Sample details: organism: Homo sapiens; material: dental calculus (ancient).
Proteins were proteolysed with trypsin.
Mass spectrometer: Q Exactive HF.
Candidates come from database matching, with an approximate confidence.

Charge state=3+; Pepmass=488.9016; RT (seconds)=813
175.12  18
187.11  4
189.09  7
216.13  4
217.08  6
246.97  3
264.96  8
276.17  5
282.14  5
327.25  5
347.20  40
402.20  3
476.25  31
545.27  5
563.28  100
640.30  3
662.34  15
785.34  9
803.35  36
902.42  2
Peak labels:
mz,ion
175.12,y1
276.17,y2
347.20,y3
476.25,y4
563.28,y5
282.14,y5 2+
662.34,y6
216.13,b2
402.20,b4
803.35,b9
902.42,b10
545.27,y5-H2O
785.34,b9-H2O
187.11,internal-VS
189.09,internal-SE-CO
217.08,internal-SE
Best match: SKGEAGTGDVSEATR - very strong, 99%
Monoisotopic mass: 1463.6852 Da | Precursor error: -1.5 ppm | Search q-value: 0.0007 | Observed mass: 1463.683 Da